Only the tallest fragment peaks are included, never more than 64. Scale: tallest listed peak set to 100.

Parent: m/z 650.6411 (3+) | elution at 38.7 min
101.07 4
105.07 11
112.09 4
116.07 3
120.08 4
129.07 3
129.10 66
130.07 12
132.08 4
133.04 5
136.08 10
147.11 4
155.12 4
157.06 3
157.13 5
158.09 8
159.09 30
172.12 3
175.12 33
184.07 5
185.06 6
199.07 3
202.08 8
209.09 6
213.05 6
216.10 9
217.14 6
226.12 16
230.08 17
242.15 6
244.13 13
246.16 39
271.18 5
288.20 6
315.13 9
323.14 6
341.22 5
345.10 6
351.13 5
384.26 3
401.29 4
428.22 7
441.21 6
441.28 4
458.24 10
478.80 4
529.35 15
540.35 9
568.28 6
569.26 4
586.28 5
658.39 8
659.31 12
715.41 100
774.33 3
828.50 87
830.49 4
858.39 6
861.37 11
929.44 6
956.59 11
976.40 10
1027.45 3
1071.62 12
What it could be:
1) KAGLAVM[+15.9949]TWDSDSNPDAR | secure, 99%
Modified residues: oxidation on M7
Formula: C81H128N24O30S
Mass error: +3.4 ppm
Cleavages seen: 9 of 17
Protein: Periplasmic binding protein domain-containing protein (HMPREF9195_00529, A0AA87NTS4)
Location: 114-131
Neutral mass: 1948.901 Da
Order not fixed by the main ion series: K1-A5, M7-W9, S13-N14, P15-D16
Assigned peaks: immonium R-NH3 = 112.09, b3-H2O 2+ = 120.08, y1-NH3 = 158.09, immonium W = 159.09, y1 = 175.12, internal AGL = 242.15, y2 = 246.16, internal GLAV = 341.22, y4-NH3 = 441.21, b5 = 441.28, y4 = 458.24, b6 = 540.35, y6 = 659.31, y7 = 774.33, y8 = 861.37, y9 = 976.40
Probable second peptide in the scan: NDDKLGEQLLR (2+, m/z 650.85): b2 = 230.08, y2 = 288.20, b3 = 345.10, y3 = 401.29, y4 = 529.35, b5 = 586.28, y5 = 658.39, y6 = 715.41, y7 = 828.50, y8 = 956.59, y9 = 1071.62

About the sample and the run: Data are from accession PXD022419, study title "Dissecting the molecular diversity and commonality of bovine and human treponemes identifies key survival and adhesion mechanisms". Conditions of this sample: organism: Treponema sp. T19; material: cell pellet. Digest: trypsin. What were the spectra measured on? Q Exactive.